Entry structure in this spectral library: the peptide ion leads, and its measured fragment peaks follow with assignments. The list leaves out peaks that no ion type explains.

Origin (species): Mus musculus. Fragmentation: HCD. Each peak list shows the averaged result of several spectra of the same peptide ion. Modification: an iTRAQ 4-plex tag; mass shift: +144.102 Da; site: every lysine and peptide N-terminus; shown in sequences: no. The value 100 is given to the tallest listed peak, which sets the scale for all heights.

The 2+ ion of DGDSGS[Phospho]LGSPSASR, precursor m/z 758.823
709.83 | 100 [prec-H3PO4(2+)]
432.18 | 28 [b3]
987.49 | 17 [y11-H3PO4]
517.27 | 14 [y5]
260.14 | 8 [b1]
1159.54 | 7 [y13-H3PO4]
902.40 | 6 [b9-H3PO4]
645.26 | 6 [b6-H3PO4]
175.12 | 6 [y1]
661.33 | 6 [y7]
774.41 | 5 [y8]
900.46 | 4 [y10-H3PO4]
519.22 | 3 [b4]
145.11 | 3 [whole tag]
604.31 | 3 [y6]
843.44 | 3 [y9-H3PO4]
576.23 | 2 [b5]
262.15 | 2 [y2]
500.25 | 2 [y5-NH3]
643.32 | 2 [y7-H2O]
112.09 | 2 [imm. R-NH3]
1102.51 | 2 [y12-H3PO4]
317.16 | 2 [b2]
749.82 | 2 [prec-H2O(2+)]
815.37 | 1 [b8-H3PO4]
158.09 | 1 [y1-NH3]
558.23 | 1 [b5-H2O]
420.22 | 1 [y4]
Posterior probability: 0.98

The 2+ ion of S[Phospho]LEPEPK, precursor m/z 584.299
388.27 | 100 [y2]
535.31 | 61 [prec-H3PO4(2+)]
614.36 | 40 [y4]
456.26 | 25 [b3-H3PO4]
327.22 | 20 [b2-H3PO4]
554.24 | 18 [b3]
682.35 | 10 [b5-H3PO4]
291.22 | 9 [y1]
312.11 | 8 [b1]
725.40 | 8 [y5-H2O]
499.30 | 5 [y3-H2O]
145.11 | 4 [whole tag]
743.41 | 4 [y5]
856.49 | 3 [y6]
780.33 | 3 [b5]
517.31 | 3 [y3]
284.11 | 2 [a1]
227.10 | 2 [int EP]
370.26 | 2 [y2-H2O]
553.31 | 1 [b4-H3PO4]
596.36 | 1 [y4-H2O]
Posterior probability: 0.99

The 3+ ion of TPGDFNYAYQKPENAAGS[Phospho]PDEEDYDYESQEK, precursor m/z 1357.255
218.16 | 100 [a1]
515.26 | 80 [b4]
246.16 | 78 [b1]
291.22 | 78 [y1]
927.45 | 59 [y6]
145.11 | 51 [whole tag]
635.35 | 43 [y4]
787.90 | 31 [b11(2+) iso1]
1205.56 | 29 [y8]
787.40 | 25 [b11(2+)]
136.08 | 24 [imm. Y]
1324.60 | 24 [prec-H3PO4(3+)]
939.45 | 24 [b7]
1091.52 | 22 [b18-H3PO4(2+)]
764.40 | 22 [y5]
993.49 | 12 [b15(2+) iso1]
1578.66 | 12 [y11]
1864.31 | 11 [y29(2+)]
1449.63 | 11 [y10]
420.26 | 11 [y2]
270.11 | 10 [int PGD]
984.48 | 10 [b15-NH3(2+)]
1336.10 | 10 [y21-H3PO4(2+)]
402.24 | 9 [y2-H2O]
1301.62 | 9 [b10]
1573.79 | 9 [b11]
776.37 | 9 [b6]
1199.99 | 9 [y20-H3PO4(2+)]
992.99 | 8 [b15(2+)]
Posterior probability: 0.99